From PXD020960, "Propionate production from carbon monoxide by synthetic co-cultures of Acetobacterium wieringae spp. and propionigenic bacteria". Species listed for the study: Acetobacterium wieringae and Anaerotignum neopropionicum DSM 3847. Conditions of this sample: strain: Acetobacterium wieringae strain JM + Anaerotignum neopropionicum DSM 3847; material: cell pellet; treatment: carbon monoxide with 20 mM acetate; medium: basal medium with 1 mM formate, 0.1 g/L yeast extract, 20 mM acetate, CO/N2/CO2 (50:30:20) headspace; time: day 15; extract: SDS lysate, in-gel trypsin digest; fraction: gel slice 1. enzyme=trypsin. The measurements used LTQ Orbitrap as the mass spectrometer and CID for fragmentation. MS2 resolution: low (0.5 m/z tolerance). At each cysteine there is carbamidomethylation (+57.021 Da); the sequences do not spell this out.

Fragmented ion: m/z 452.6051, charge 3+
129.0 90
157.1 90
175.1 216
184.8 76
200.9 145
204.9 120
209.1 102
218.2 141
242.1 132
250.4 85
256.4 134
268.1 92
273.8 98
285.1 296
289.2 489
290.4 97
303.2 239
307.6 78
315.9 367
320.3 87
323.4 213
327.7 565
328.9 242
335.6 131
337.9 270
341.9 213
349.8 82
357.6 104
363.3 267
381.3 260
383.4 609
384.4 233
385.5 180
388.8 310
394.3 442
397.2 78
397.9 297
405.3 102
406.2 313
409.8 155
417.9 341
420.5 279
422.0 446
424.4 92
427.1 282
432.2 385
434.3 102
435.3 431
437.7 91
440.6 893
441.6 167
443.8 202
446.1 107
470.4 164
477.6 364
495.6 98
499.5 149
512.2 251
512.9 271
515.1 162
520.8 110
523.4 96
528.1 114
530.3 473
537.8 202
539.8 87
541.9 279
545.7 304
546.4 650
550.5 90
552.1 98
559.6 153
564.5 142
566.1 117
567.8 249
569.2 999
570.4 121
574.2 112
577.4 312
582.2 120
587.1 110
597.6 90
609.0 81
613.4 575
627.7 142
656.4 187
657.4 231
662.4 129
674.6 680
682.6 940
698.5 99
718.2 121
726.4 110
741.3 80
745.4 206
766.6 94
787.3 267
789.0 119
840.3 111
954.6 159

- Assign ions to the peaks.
  - 218.2: y2
- 337.9: y7^2
- 341.9: b7^2
- 394.3: y8^2
- 406.2: b8^2
- 434.3: b9^2
- 546.4: y6
- 674.6: y7
- 682.6: b7

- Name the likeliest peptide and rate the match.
  KIGNVGIQGTAVAK - near certain

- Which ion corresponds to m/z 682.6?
  m/z 682.6 corresponds to b7, i.e. the first 7 residues (KIGNVGI), charge 1+.

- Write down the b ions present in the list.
  b7, b8 and b9.

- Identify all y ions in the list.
  y2, y6, y7 and y8.

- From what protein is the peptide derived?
  FAD-dependent oxidoreductase (LNN31_00715, A0ABY6HF48, Acetobacterium wieringae), residues 326 to 339 (other genes whose proteins hold it: 2).